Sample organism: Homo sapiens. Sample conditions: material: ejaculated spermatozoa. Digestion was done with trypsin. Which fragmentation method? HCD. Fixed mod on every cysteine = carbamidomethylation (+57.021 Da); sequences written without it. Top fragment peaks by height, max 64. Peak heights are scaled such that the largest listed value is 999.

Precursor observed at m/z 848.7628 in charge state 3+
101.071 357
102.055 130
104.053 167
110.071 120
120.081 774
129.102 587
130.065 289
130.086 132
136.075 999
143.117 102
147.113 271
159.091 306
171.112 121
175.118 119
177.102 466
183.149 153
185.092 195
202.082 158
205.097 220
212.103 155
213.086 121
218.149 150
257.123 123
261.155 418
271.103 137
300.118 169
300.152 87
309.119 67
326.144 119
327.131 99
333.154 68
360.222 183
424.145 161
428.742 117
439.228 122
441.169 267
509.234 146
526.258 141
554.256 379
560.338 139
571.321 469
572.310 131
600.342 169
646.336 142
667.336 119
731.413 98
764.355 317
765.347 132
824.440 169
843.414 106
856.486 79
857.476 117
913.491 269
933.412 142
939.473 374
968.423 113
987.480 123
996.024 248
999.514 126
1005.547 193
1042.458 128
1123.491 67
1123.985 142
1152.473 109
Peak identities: 101.07 imm Q; 104.05 imm M; 129.10 y1-H2O; 130.09 y1-NH3; 147.11 y1; 159.09 imm W; 185.09 a2; 213.09 b2; 261.16 y2; 309.12 b3-H2O; 326.14 internal PNN; 327.13 b3; 360.22 y3; 424.15 b4-NH3; 439.23 internal PNNL; 441.17 b4; 526.26 a5; 554.26 b5; 560.34 y5; 667.34 b6; 731.41 y13^2; 764.36 b7-H2O; 765.35 b7-NH3; 824.44 y14^2; 939.47 y16^2; 996.02 y17^2; 1005.55 y9; 1152.47 b10-H2O
Call: DPNNLLN[+0.9840]DWSQKLNSLMSLVNK
Match confidence: very likely, 95%
Alternative assignments: nothing close
PTMs: deamidation on N7 | Precursor error: -0.9 ppm | Matched intensity: 46% | Protein: 26S proteasome non-ATPase regulatory subunit 12 (PSMD12, O00232) | Residues: 420-441